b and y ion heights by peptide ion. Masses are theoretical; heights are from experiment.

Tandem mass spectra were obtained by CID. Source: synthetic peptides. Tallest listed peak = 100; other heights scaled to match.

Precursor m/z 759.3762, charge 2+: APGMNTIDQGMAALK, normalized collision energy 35
> 226.119; 2 (b_3)
> 260.197; 6 (y_2)
> 331.234; 6 (y_3)
> 357.159; 6 (b_4)
> 359.699; 2 (y_7²⁺)
> 402.271; 11 (y_4)
> 417.213; 2 (y_8²⁺)
> 471.202; 9 (b_5)
> 473.755; 2 (y_9²⁺)
> 533.312; 5 (y_5)
> 572.250; 7 (b_6)
> 581.300; 2 (y_11²⁺)
> 590.333; 24 (y_6)
> 646.820; 3 (y_12²⁺)
> 675.331; 5 (y_13²⁺)
> 685.334; 14 (b_7)
> 718.392; 97 (y_7)
> 723.858; 100 (y_14²⁺)
> 800.361; 32 (b_8)
> 833.419; 83 (y_8)
> 928.419; 7 (b_9)
> 946.503; 44 (y_9)
> 985.441; 8 (b_10)
> 1047.550; 43 (y_10)
> 1116.481; 10 (b_11)
> 1161.593; 56 (y_11)
> 1187.518; 9 (b_12)
> 1258.555; 13 (b_13)
> 1292.634; 6 (y_12)
> 1349.655; 23 (y_13)
> 1371.640; 11 (b_14)

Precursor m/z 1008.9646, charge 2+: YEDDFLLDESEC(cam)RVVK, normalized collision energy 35
> 345.250; 6 (y_3)
> 408.140; 13 (b_3)
> 501.351; 5 (y_4)
> 503.753; 2 (y_8²⁺)
> 523.167; 21 (b_4)
> 561.266; 1 (y_9²⁺)
> 617.808; 4 (y_10²⁺)
> 661.381; 33 (y_5)
> 670.235; 11 (b_5)
> 674.350; 7 (y_11²⁺)
> 747.885; 100 (y_12²⁺)
> 783.320; 17 (b_6)
> 790.424; 13 (y_6)
> 805.398; 67 (y_13²⁺)
> 836.843; 8 (b_13²⁺)
> 862.912; 38 (y_14²⁺)
> 877.456; 44 (y_7)
> 886.378; 7 (b_14²⁺)
> 896.404; 17 (b_7)
> 927.433; 10 (y_15²⁺)
> 935.912; 11 (b_15²⁺)
> 1011.431; 2 (b_8)
> 1121.526; 82 (y_9)
> 1140.473; 14 (b_9)
> 1227.505; 5 (b_10)
> 1234.610; 93 (y_10)
> 1347.694; 21 (y_11)
> 1356.548; 6 (b_11)
> 1494.762; 17 (y_12)
> 1672.680; 16 (b_13)
> 1724.816; 2 (y_14)
> 1771.748; 16 (b_14)
> 1870.816; 14 (b_15)

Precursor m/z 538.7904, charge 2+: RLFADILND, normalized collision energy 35
> 248.088; 40 (y_2)
> 270.192; 3 (b_2)
> 358.708; 7 (b_6²⁺)
> 361.172; 21 (y_3)
> 415.250; 71 (b_7²⁺)
> 417.261; 7 (b_3)
> 472.272; 58 (b_8²⁺)
> 474.256; 8 (y_4)
> 488.298; 16 (b_4)
> 589.283; 3 (y_5)
> 603.325; 16 (b_5)
> 660.320; 2 (y_6)
> 716.409; 100 (b_6)
> 807.388; 2 (y_7)
> 829.493; 91 (b_7)
> 943.536; 6 (b_8)

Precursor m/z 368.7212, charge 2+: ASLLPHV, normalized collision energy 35
> 159.076; 33 (b_2)
> 255.145; 9 (y_2)
> 272.160; 12 (b_3)
> 289.687; 21 (y_5²⁺)
> 310.182; 2 (b_6²⁺)
> 333.203; 11 (y_6²⁺)
> 352.198; 50 (y_3)
> 385.245; 23 (b_4)
> 465.282; 53 (y_4)
> 578.366; 100 (y_5)
> 619.356; 2 (b_6)
> 665.398; 6 (y_6)

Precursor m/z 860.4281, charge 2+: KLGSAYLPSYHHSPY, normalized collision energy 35
> 279.134; 7 (y_2)
> 366.166; 4 (y_3)
> 457.277; 2 (b_5)
> 503.225; 4 (y_4)
> 609.319; 2 (b_11²⁺)
> 620.340; 8 (b_6)
> 640.284; 5 (y_5)
> 677.849; 17 (b_12²⁺)
> 721.365; 100 (b_13²⁺)
> 733.424; 44 (b_7)
> 739.839; 7 (y_13²⁺)
> 769.891; 8 (b_14²⁺)
> 796.381; 11 (y_14²⁺)
> 803.347; 2 (y_6)
> 830.477; 2 (b_8)
> 890.379; 2 (y_7)
> 917.509; 2 (b_9)
> 987.432; 53 (y_8)
> 1080.572; 8 (b_10)
> 1100.516; 11 (y_9)
> 1217.631; 22 (b_11)
> 1263.579; 6 (y_10)
> 1334.616; 2 (y_11)
> 1354.690; 12 (b_12)
> 1441.722; 17 (b_13)
> 1478.670; 3 (y_13)

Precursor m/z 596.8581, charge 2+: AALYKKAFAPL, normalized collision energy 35
> 229.155; 54 (y_2)
> 256.166; 8 (b_3)
> 300.192; 8 (y_3)
> 373.732; 2 (b_7²⁺)
> 387.747; 2 (y_7²⁺)
> 419.229; 6 (b_4)
> 447.260; 3 (y_4)
> 469.279; 15 (y_8²⁺)
> 482.784; 16 (b_9²⁺)
> 518.297; 5 (y_5)
> 525.821; 65 (y_9²⁺)
> 531.311; 10 (b_10²⁺)
> 547.324; 7 (b_5)
> 561.340; 27 (y_10²⁺)
> 646.392; 15 (y_6)
> 675.419; 5 (b_6)
> 746.456; 11 (b_7)
> 774.487; 26 (y_7)
> 893.524; 24 (b_8)
> 937.551; 20 (y_8)
> 964.561; 100 (b_9)
> 1050.635; 4 (y_9)

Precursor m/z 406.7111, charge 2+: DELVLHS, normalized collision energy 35
> 243.109; 7 (y_2)
> 245.077; 67 (b_2)
> 284.676; 1 (y_5²⁺)
> 349.198; 2 (y_6²⁺)
> 354.190; 10 (b_6²⁺)
> 356.193; 48 (y_3)
> 358.161; 35 (b_3)
> 455.261; 55 (y_4)
> 457.229; 33 (b_4)
> 568.345; 100 (y_5)
> 570.313; 10 (b_5)
> 707.372; 9 (b_6)

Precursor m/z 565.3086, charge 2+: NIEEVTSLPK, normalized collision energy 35
> 228.134; 17 (b_2)
> 244.166; 11 (y_2)
> 357.250; 11 (y_3)
> 444.282; 9 (y_4)
> 451.745; 1 (y_8²⁺)
> 486.219; 7 (b_4)
> 508.287; 5 (y_9²⁺)
> 545.329; 14 (y_5)
> 585.288; 5 (b_5)
> 644.398; 11 (y_6)
> 686.336; 5 (b_6)
> 773.440; 23 (y_7)
> 886.452; 7 (b_8)
> 902.483; 100 (y_8)

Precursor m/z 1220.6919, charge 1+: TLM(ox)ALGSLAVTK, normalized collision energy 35
> 418.266; 46 (y_4)
> 433.212; 11 (b_4)
> 531.350; 69 (y_5)
> 546.296; 11 (b_5)
> 603.317; 37 (b_6)
> 618.382; 34 (y_6)
> 675.404; 100 (y_7)
> 690.349; 11 (b_7)
> 788.488; 63 (y_8)
> 803.433; 60 (b_8)
> 859.525; 43 (y_9)
> 874.470; 100 (b_9)
> 973.539; 97 (b_10)
> 1006.560; 29 (y_10)
> 1074.586; 37 (b_11)
> 1119.644; 9 (y_11)

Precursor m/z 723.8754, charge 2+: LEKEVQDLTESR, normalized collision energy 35
> 243.134; 2 (b_2)
> 262.151; 14 (y_2)
> 371.229; 5 (b_3)
> 391.194; 5 (y_3)
> 492.241; 14 (y_4)
> 500.271; 22 (b_4)
> 593.304; 2 (b_10²⁺)
> 599.340; 14 (b_5)
> 602.812; 100 (y_10²⁺)
> 605.325; 32 (y_5)
> 667.333; 10 (y_11²⁺)
> 842.425; 16 (b_7)
> 848.411; 46 (y_7)
> 947.479; 53 (y_8)
> 955.509; 7 (b_8)
> 1056.557; 4 (b_9)
> 1076.522; 48 (y_9)
> 1185.600; 12 (b_10)
> 1204.617; 8 (y_10)
> 1272.632; 2 (b_11)

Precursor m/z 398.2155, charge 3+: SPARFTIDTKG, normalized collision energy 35
> 185.092; 13 (b_2)
> 204.134; 4 (y_2)
> 256.129; 4 (b_3)
> 267.150; 9 (y_5²⁺)
> 280.153; 4 (b_5²⁺)
> 305.182; 51 (y_3)
> 317.674; 7 (y_6²⁺)
> 330.677; 36 (b_6²⁺)
> 387.219; 27 (b_7²⁺)
> 412.230; 4 (b_4)
> 420.209; 44 (y_4)
> 444.732; 60 (b_8²⁺)
> 469.259; 13 (y_8²⁺)
> 495.256; 7 (b_9²⁺)
> 504.777; 100 (y_9²⁺)
> 533.293; 29 (y_5)
> 553.304; 38 (y_10²⁺)
> 559.299; 11 (b_5)
> 634.341; 4 (y_6)
> 660.346; 13 (b_6)

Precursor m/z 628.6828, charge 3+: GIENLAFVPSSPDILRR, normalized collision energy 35
> 300.155; 2 (b_3)
> 414.198; 3 (b_4)
> 520.796; 23 (y_9²⁺)
> 527.282; 34 (b_5)
> 557.388; 3 (y_4)
> 570.330; 17 (y_10²⁺)
> 598.320; 16 (b_6)
> 643.864; 61 (y_11²⁺)
> 679.383; 100 (y_12²⁺)
> 735.925; 17 (y_13²⁺)
> 745.388; 5 (b_7)
> 792.946; 38 (y_14²⁺)
> 844.456; 6 (b_8)
> 857.468; 44 (y_15²⁺)

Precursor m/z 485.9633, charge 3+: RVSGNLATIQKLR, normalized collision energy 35
> 175.119; 10 (y_1)
> 200.619; 2 (b_4²⁺)
> 257.640; 5 (b_5²⁺)
> 288.203; 22 (y_2)
> 314.182; 17 (b_6²⁺)
> 329.224; 22 (y_5²⁺)
> 343.209; 3 (b_3)
> 349.701; 16 (b_7²⁺)
> 379.748; 55 (y_6²⁺)
> 400.230; 48 (b_4)
> 415.266; 22 (y_7²⁺)
> 416.298; 40 (y_3)
> 456.767; 7 (b_9²⁺)
> 471.808; 19 (y_8²⁺)
> 514.273; 78 (b_5)
> 520.796; 2 (b_10²⁺)
> 528.830; 3 (y_9²⁺)
> 544.357; 100 (y_4)
> 557.341; 3 (y_10²⁺)
> 584.844; 3 (b_11²⁺)
> 600.857; 7 (y_11²⁺)
> 627.357; 81 (b_6)
> 641.385; 24 (b_12²⁺)
> 650.391; 9 (y_12²⁺)
> 657.441; 53 (y_5)
> 698.394; 62 (b_7)
> 758.488; 97 (y_6)
> 799.442; 36 (b_8)
> 829.525; 19 (y_7)
> 912.526; 9 (b_9)
> 1040.585; 5 (b_10)